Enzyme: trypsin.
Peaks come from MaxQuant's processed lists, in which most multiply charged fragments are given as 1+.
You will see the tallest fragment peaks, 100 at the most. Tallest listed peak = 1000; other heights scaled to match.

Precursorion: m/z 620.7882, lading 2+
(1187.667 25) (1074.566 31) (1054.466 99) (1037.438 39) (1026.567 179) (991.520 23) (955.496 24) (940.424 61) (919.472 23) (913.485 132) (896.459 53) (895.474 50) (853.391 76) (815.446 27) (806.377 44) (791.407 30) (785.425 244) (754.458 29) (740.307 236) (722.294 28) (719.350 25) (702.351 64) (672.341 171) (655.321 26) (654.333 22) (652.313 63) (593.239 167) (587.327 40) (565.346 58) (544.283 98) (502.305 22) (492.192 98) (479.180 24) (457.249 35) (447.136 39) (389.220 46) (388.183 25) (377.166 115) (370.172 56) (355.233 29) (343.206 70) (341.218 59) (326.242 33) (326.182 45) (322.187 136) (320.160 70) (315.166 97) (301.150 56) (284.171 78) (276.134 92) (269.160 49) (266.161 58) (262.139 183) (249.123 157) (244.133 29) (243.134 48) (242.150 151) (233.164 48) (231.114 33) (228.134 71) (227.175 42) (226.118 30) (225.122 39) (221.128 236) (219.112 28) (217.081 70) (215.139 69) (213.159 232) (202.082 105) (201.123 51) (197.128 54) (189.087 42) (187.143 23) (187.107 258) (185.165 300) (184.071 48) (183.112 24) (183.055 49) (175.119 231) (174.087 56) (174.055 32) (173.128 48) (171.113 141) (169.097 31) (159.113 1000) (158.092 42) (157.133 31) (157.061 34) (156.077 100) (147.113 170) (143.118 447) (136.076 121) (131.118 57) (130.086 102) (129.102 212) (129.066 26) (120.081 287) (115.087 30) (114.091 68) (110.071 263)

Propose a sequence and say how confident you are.
SVNSLFTDDDK (0.99)

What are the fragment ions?
147.113 y1, 262.139 y2, 377.166 y3, 492.192 y4, 593.239 y5, 740.307 y6, 853.391 y7, 940.424 y8, 1054.466 y9, 187.107 b2, 301.150 b3, 388.183 b4, 129.102 y1-H2O, 130.086 y1-NH3, 722.294 y6-H2O, 1037.438 y9-NH3, 169.097 b2-H2O, 370.172 b4-H2O, 159.113 a2, 315.166 NSL internal, 447.136 TDDD internal, 120.081 immonium F

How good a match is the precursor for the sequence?
The error is -0.1 ppm, given a calculated m/z of 620.7882.

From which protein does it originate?
Rho GDP-dissociation inhibitor 3 (LOC118264084, A0A9R0EGF1, Spodoptera frugiperda), residues 175 to 185 (shared; other genes: 1).

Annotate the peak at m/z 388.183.
What appears at m/z 388.183 is b4, namely the first 4 residues (SVNS), charge 1+.

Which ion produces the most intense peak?
m/z 159.113 is labelled a2, which refers to the first 2 residues (SV), charge 1+, minus CO.